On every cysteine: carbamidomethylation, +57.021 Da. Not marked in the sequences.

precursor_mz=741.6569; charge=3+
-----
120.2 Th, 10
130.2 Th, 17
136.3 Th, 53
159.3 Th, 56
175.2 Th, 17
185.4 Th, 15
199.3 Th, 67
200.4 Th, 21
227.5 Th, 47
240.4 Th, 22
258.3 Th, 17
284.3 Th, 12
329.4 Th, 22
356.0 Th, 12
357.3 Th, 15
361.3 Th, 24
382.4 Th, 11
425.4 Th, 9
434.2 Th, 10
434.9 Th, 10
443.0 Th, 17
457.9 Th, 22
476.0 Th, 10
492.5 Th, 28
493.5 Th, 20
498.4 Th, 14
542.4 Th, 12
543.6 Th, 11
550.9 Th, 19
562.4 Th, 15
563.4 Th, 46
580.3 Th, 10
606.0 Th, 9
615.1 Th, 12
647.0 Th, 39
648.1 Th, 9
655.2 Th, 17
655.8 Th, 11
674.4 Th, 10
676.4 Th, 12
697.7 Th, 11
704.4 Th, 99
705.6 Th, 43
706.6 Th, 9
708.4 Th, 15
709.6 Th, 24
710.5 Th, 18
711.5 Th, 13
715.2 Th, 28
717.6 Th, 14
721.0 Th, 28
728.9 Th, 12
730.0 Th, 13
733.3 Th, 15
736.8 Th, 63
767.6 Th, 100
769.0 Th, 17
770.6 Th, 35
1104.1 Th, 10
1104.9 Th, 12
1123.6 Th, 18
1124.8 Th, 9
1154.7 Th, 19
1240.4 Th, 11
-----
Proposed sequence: RGDYPDYQQWM[+15.9949]GFSDSVR [firm, 99%]
PTMs: oxidation on M11 | Elemental formula: C97H135N27O32S | Monoisotopic mass: 2221.9487 Da | Precursor mass error: +0.1 ppm | Cleavages seen: 11 of 17 | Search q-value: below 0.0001 | Precursor neutral mass: 2221.949 Da | Residues whose order the peaks leave open: R1-D3, P5-D6, Y7-Q8, S14-D15, S16-V17
Peak assignments:
mz,ion
767.6,y(7)
704.4,b(6)
159.3,Imm-W
136.3,Imm-Y
563.4,y(5)
492.5,b(4)
361.3,y(3)
457.9,y(8)++
329.4,b(3)
550.9,y(9)++
1123.6,b(9)
175.2,y(1)
562.4,b(9)++
498.4,b(8)++
676.4,a(6)
728.9,b(11)++
615.1,y(10)++
356.0,y(6)++
655.8,b(10)++
120.2,Imm-F
1124.8,b(9) M+1

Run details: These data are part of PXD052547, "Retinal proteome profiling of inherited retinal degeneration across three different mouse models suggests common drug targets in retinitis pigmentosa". In terms of species, the sample is from Mus musculus. The study profiles the retinal proteome of three inherited retinal degeneration mouse models (rd10, RhoP23H/WT and Rpe65 knockout) against age- and sex-matched wild-type mice to find shared disease pathways and drug targets in retinitis pigmentosa. Cohorts were raised at two institutions and measured in three facilities with data-dependent or data-independent acquisition. The runs here are P23H heterozygous retinas from one data-dependent acquisition cohort. Recorded for this sample: material: retina; genotype: RhoP23H/WT heterozygous; health: retinitis pigmentosa model (autosomal dominant). The peptides come from proteins digested with trypsin. Data were collected with HCD fragmentation on Orbitrap Fusion Lumos. Fragment tolerance: 0.5 m/z.